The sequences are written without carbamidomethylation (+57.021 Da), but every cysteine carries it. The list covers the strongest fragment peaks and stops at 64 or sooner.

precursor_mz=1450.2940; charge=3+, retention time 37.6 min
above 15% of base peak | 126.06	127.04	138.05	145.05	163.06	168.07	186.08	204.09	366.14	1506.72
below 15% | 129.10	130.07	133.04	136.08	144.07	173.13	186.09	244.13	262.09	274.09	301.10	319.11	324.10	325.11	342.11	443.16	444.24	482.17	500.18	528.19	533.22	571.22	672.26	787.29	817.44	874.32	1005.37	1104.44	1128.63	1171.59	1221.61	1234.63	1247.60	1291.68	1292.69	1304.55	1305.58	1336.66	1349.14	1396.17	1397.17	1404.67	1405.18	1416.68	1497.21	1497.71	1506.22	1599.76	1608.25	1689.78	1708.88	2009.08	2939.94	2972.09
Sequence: TVDKSTGKPTLYN(HexNAc2Hex7)VSLVMSDTAGTCY (90%)
Mods: an N-glycan of composition HexNAc2Hex7 on N13
Elemental formula: C178H290N32O88S2
Monoisotopic mass: 4347.8643 Da
Precursor mass error: -0.9 ppm
Cleavages seen: 14 of 25
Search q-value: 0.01
From protein: Immunoglobulin mu heavy chain (P0DOX6)
Precursor neutral mass: 4347.860 Da
Order not fixed by the main ion series: T1-K4, S5-K8, P9-L11, N13-V14, S15-L16, C25-Y26
Peak labels: 133.04 -> immonium C(cam), 136.08 -> immonium Y, 138.05 -> HexNAc fragment, 144.07 -> HexNAc fragment, 168.07 -> HexNAc-2H2O, 173.13 -> a2, 186.08 -> HexNAc-H2O, 204.09 -> HexNAc, 244.13 -> int(DK), 262.09 -> int(TC), 301.10 -> int(GTC-H2O), 319.11 -> int(GTC), 324.10 -> y2-H2O, 342.11 -> y2, 366.14 -> HexHexNAc, 443.16 -> y3, 444.24 -> b4, 482.17 -> y4-H2O, 500.18 -> y4, 528.19 -> Hex2HexNAc, 571.22 -> y5, 672.26 -> y6, 787.29 -> y7, 817.44 -> b8, 874.32 -> y8, 1005.37 -> y9, 1104.44 -> y10, 1128.63 -> b11, 1291.68 -> b12, 1292.69 -> b12 iso1, 1304.55 -> y12, 1404.67 -> Y0++, 1405.18 -> Y0++ iso1, 1506.22 -> Y1++

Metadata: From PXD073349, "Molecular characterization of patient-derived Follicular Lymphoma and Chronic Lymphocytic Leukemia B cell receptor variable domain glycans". Source species: Homo sapiens. Sample conditions: material: B cell receptor immunoglobulin (gel band); isotype: IgM. Proteins were proteolysed with trypsin. Recorded on Orbitrap Exploris 480.